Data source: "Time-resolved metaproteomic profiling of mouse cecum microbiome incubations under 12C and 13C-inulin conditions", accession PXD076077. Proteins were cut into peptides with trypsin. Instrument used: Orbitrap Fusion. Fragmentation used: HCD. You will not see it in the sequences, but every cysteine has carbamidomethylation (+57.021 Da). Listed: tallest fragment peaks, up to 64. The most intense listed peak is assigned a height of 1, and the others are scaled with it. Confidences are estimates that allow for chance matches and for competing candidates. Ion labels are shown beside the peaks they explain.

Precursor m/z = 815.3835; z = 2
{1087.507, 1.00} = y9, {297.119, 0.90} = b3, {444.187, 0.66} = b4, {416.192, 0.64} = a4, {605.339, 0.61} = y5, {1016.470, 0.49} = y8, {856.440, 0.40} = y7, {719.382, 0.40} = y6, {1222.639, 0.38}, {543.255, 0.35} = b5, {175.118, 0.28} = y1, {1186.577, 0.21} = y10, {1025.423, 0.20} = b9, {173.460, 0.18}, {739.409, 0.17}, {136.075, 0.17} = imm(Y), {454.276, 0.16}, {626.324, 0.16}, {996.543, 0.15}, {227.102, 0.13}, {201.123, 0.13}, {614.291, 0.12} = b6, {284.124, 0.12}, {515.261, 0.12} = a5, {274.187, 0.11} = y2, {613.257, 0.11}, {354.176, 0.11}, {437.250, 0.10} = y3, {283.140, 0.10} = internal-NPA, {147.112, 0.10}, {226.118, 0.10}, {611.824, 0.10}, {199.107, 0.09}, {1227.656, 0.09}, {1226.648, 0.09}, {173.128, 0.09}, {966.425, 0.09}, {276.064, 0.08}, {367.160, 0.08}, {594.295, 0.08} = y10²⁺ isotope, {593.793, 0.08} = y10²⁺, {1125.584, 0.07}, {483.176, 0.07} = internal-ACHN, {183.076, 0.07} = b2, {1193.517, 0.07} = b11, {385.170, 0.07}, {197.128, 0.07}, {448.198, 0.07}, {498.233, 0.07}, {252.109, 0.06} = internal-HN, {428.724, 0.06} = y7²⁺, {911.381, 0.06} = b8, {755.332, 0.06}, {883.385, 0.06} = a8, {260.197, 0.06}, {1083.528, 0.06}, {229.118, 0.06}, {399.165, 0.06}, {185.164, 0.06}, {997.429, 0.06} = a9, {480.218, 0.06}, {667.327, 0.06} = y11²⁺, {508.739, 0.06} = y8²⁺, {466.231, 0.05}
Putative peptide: (pyro)-QANFVACHNPAYVR
Reliability: very strong
Chemical formula: C72H104N22O20S
Calculated monoisotopic mass: 1628.7518 Da
Precursor mass error: +0.4 ppm
Explained intensity: 69%
Backbone bonds with an ion: 11 of 13
Measured neutral mass: 1628.752 Da